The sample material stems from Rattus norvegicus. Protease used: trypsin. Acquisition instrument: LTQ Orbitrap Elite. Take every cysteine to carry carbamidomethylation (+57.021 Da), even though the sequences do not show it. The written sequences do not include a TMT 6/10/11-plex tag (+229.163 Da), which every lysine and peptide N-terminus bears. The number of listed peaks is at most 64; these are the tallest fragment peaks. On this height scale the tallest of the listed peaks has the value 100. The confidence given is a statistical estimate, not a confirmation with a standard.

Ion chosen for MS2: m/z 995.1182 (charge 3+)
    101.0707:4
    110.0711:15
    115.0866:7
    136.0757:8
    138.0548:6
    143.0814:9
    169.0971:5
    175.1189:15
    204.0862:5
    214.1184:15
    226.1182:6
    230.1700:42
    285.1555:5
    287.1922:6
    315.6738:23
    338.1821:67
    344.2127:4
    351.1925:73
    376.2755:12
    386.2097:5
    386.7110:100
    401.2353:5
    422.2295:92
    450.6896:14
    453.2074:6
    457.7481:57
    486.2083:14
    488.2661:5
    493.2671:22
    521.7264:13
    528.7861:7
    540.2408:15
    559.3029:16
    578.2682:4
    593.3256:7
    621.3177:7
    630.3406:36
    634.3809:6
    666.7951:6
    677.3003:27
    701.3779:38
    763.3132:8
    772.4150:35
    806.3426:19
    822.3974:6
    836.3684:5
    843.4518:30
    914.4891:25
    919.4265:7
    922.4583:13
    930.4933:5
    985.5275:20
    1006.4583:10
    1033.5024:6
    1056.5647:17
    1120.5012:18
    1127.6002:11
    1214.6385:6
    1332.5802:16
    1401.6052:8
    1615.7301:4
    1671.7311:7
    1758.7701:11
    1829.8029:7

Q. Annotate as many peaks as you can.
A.
ion	m/z
y1 +R	175.1189
y2 +Y	338.1821
y3 +D	453.2074
y4 +S	540.2408
y5 +H	677.3003
y6 +E	806.3426
y7 +I	919.4265
y8 +S	1006.4583
y9 +N	1120.5012
y11 +PD	1332.5802
y11^2	666.7951
b1 +G	287.1922
b2 +G	344.2127
b3 +G	401.2353
b4 +S	488.2661
b5 +A	559.3029
b6 +A	630.3406
b7 +A	701.3779
b8 +A	772.4150
b9 +A	843.4518
b10 +A	914.4891
b11 +A	985.5275
b12 +A	1056.5647
b13 +A	1127.6002
b14 +S	1214.6385
y12-H3PO4	1401.6052
y16-H3PO4	1671.7311
y16-H3PO4^2	836.3684
y17-H3PO4	1758.7701
y18-H3PO4	1829.8029
internal AA-CO	115.0866
internal AA	143.0814
internal AAA	214.1184
internal AAAA	285.1555
immonium H	110.0711
immonium Y	136.0757
intact tag	230.1700

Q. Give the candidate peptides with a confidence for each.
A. GGGSAAAAAAAAASGGGVS[Phospho]PDNSIEHSDYR
Assignment confidence: 99%

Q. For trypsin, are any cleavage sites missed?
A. No site was missed.

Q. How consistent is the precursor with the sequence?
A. Calculated m/z: 995.1175; error: +0.7 ppm.

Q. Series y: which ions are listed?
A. y1, y2, y3, y4, y5, y6, y7, y8, y9 and y11.